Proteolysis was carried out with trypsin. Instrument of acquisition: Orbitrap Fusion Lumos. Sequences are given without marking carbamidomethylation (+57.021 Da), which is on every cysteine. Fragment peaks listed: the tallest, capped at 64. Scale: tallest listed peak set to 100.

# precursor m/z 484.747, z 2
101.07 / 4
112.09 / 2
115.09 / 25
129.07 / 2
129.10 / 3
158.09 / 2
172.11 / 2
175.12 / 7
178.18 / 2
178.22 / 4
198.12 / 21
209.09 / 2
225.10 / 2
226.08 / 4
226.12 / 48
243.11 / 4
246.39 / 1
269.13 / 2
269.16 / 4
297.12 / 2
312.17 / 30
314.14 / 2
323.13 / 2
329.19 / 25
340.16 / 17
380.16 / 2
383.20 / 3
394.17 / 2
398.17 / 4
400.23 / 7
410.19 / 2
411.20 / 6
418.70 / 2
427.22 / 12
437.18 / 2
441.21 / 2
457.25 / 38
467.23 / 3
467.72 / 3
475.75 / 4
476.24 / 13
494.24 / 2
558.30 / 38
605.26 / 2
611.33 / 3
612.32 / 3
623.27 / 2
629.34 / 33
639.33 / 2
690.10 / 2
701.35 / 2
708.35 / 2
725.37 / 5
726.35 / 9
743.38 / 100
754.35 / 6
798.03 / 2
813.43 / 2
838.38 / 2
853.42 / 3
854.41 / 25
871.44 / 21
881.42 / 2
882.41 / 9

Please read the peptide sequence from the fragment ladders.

The neutral mass calculated from the precursor m/z 484.747 and charge 2+ is 967.479 Da.

The y ions, taken from the C-terminus, build up from water plus a proton (19.018):
y1 175.12: +156.10 = R
y3 329.19: +154.07 = a gap that fits G + P (order open)
y4 400.23: +71.04 = A
y5 457.25: +57.02 = G
y6 558.30: +101.05 = T
y7 629.34: +71.04 = A
y8 743.38: +114.04 = N
y9 871.44: +128.06 = Q
Gap between the last y ion and the whole peptide (MH+): 97.05 = P

b ladder, read from the N-terminal end, beginning with a proton (1.007):
b2 226.12: +225.11 = a gap that fits P + Q (order open)
b3 340.16: +114.04 = N
b4 411.20: +71.04 = A

The steps fix PQNATGA<gap 154.07>R, where a mass stands for residues that they leave open.

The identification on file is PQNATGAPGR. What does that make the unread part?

154.07: PG, 154.074 by calculation
The whole peptide comes to 967.484 Da, against 967.479 measured.

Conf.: 0.99
Identified fragments: 743.38: y8, 226.12: b2, 558.30: y6, 457.25: y5, 629.34: y7, 312.17: a3, 854.41: y9-NH3, 329.19: y3, 198.12: a2, 871.44: y9, 340.16: b3, 476.24: p-NH3^2, 427.22: y9-H2O^2, 726.35: y8-NH3, 175.12: y1, 400.23: y4, 411.20: b4, 725.37: y8-H2O, 243.11: int QN, 475.75: p-H2O^2, 101.07: imm(Q), 383.20: y4-NH3, 853.42: y9-H2O, 611.33: y7-H2O, 158.09: y1-NH3, 494.24: b5-H2O, 323.13: b3-NH3, 129.07: int GA, 394.17: b4-NH3, 209.09: b2-NH3, 112.09: imm(R-NH3)